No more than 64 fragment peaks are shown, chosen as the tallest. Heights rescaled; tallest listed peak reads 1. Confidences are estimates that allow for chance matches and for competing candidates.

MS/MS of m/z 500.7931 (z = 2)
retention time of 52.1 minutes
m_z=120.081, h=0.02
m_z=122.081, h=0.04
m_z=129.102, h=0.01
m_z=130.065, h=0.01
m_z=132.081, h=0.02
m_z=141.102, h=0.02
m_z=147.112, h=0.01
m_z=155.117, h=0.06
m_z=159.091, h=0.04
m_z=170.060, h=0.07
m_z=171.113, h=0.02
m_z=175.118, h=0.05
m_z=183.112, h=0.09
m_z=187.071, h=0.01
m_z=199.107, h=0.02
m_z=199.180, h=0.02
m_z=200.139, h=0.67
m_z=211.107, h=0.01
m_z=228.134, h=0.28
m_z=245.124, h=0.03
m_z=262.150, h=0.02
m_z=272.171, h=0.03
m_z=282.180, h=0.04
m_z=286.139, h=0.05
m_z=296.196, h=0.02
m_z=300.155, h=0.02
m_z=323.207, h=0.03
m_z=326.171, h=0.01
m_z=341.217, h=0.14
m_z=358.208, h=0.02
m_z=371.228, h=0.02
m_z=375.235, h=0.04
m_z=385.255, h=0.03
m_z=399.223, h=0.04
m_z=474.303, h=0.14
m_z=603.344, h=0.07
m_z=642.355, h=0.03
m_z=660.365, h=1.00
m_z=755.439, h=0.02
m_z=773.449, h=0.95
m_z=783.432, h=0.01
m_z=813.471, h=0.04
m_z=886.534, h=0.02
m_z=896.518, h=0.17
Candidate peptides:
1) NLIGEVISR (confidence 99%)
Elemental formula: C43H77N13O14
Intensity explained: 82%
Neutral mass: 999.572 Da
Order taken from the database: none
Assignments:
175.118 y1
262.150 y2
375.235 y3
474.303 y4
603.344 y5
660.365 y6
773.449 y7
886.534 y8
228.134 b2
341.217 b3
245.124 y2-NH3
358.208 y3-NH3
642.355 y6-H2O
755.439 y7-H2O
211.107 b2-NH3
323.207 b3-H2O
200.139 a2
171.113 int. IG
187.071 int. GE
286.139 int. GEV
300.155 int. IGE
399.223 int. IGEV

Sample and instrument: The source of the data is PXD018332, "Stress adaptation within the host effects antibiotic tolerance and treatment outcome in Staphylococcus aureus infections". Sampled organism(s): Staphylococcus aureus. The study asks how host-mediated stress (acidic pH, neutrophils, murine abscesses) and antibiotic treatment promote antibiotic-tolerant persisters in Staphylococcus aureus. Proteomics of insoluble protein fractions was used to link protein aggregation with dormancy and regrowth. The sample: extract: insoluble protein fraction, trypsin digest. Digestion enzyme: trypsin. Spectrometer: Q Exactive.